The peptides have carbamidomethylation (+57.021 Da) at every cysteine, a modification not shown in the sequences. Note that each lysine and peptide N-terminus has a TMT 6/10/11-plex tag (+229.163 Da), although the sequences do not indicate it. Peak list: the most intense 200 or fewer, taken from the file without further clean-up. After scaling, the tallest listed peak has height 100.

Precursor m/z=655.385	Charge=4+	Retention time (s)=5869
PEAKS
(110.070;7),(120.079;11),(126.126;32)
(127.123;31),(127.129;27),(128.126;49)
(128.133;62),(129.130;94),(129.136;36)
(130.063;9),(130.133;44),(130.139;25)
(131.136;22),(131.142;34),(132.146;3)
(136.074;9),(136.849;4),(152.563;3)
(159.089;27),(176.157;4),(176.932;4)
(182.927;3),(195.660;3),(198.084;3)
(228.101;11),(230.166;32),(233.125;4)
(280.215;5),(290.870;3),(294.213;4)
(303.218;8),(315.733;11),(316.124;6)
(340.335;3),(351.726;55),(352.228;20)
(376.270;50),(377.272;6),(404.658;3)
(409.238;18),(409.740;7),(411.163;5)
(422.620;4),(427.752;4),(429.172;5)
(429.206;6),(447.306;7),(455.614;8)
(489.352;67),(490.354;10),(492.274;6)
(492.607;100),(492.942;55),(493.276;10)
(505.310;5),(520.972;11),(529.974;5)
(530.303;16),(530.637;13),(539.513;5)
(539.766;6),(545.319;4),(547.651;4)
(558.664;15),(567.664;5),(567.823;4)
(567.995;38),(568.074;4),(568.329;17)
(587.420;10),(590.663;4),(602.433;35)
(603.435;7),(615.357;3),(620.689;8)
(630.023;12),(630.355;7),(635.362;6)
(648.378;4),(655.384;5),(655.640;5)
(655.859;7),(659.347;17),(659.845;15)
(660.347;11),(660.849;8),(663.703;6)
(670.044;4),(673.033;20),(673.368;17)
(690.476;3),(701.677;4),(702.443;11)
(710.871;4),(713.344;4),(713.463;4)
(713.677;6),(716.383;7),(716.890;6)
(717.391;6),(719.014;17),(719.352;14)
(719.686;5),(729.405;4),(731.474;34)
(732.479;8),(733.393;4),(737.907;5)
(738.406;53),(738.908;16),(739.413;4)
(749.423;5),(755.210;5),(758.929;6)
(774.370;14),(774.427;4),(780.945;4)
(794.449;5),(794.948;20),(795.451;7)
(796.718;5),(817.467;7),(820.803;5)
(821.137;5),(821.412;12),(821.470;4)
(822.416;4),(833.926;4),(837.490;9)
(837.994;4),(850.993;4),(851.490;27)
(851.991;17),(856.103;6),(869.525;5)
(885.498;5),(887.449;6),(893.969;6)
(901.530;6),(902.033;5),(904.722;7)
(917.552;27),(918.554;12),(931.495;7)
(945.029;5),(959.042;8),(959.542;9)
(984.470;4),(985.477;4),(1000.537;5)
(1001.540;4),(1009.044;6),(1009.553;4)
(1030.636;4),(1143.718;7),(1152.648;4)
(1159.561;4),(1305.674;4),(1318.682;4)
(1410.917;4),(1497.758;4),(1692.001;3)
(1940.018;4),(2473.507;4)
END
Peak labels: 120.079 imm. F | 126.126 reporter | 127.123 reporter | 127.129 reporter | 128.126 reporter | 128.133 reporter | 129.130 reporter | 129.136 reporter | 130.133 reporter | 130.139 reporter | 131.136 reporter | 131.142 reporter | 132.146 reporter iso1 | 159.089 imm. W | 230.166 intact tag | 294.213 b1++ | 351.726 b2++ | 352.228 b2++ iso1 | 376.270 y1 | 377.272 y1 iso1 | 489.352 y2 | 490.354 y2 iso1 | 587.420 b1 | 602.433 y3 | 603.435 y3 iso1 | 655.384 precursor++++ | 655.640 precursor++++ iso1 | 702.443 b2 | 959.042 y15++ | 959.542 y15++ iso1 | 1000.537 b14-NH3++ | 1009.044 b14++ | 1009.553 b14++ iso1
Proposed peptide: KDAVETQVGFSWLPLLK, probability 90%
Molecular formula: C115[13C]12H203N24[15N]3O31
Theoretical neutral mass: 2617.5452 Da
Cleavages seen: 5 of 16
Protein's organism: Mus musculus
Measured neutral mass: 2617.511 Da
Stretches of unproven order: A3-P14

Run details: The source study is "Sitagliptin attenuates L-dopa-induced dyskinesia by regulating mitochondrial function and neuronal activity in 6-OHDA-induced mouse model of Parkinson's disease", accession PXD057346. The sample was taken from Mus musculus. The study tests whether sitagliptin, an antidiabetic drug, reduces L-dopa-induced dyskinesia in a mouse model of Parkinson's disease made by unilateral 6-OHDA lesion. Lesioned mice received L-dopa with vehicle or with sitagliptin for 11 days, and striatal proteomes were compared by TMT 11-plex labelling with high-pH fractionation. Sample conditions: run type: fraction series; material: striatum; mixed conditions: vehicle + L-dopa and sitagliptin + L-dopa; fraction: fraction 07. The sample was digested using trypsin. The fragmentation method was HCD, and the measurements were made on Orbitrap Exploris 240.